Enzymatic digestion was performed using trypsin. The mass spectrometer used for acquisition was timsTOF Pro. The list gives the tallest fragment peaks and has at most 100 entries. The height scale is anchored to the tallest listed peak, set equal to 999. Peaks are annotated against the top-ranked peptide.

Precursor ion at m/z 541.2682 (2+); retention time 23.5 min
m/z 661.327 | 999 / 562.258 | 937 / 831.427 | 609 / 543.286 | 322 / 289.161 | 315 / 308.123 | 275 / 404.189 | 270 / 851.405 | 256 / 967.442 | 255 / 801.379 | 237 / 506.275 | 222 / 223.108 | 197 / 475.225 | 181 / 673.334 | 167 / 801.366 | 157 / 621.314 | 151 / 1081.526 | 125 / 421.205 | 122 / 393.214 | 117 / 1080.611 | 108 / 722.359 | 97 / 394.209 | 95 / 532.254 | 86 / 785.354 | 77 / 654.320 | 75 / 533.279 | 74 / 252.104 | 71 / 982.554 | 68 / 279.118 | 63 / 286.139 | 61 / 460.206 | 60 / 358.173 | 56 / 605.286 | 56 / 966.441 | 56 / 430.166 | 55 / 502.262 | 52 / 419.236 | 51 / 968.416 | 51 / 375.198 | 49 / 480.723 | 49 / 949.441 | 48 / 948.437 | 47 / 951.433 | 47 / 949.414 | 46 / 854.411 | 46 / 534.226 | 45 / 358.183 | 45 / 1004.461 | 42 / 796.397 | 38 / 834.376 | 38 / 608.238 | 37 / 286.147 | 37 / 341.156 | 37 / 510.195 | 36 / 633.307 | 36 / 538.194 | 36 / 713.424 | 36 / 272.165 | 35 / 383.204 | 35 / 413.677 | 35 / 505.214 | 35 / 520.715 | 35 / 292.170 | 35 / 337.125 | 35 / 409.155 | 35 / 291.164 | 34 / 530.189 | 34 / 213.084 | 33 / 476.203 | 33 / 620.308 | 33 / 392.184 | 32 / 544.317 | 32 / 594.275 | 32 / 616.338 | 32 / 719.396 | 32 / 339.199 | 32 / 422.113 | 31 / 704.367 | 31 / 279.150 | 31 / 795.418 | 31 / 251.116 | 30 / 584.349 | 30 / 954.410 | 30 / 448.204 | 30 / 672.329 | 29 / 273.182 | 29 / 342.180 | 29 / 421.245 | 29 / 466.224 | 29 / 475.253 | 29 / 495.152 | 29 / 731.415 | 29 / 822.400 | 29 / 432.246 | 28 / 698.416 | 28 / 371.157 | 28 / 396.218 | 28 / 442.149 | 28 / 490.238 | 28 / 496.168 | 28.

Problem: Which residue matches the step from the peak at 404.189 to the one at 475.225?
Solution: Observed difference: 71.036. Matching residue: alanine (A). Residue mass: 71.037.

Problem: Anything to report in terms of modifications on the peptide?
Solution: Yes; deamidation on N8.

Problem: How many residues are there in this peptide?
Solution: It contains 11 residues.

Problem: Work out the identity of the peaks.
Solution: 289.161 y3 | 404.189 y4 | 475.225 y5 | 562.258 y6 | 661.327 y7 | 831.427 y9 | 308.123 b3 | 421.205 b4 | 502.262 b5-H2O | 223.108 a2 | 393.214 a4 | 532.254 precursor-H2O²⁺ | 1081.526 precursor

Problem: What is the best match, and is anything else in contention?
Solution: SYGIVSAN[+0.9840]GGR (high)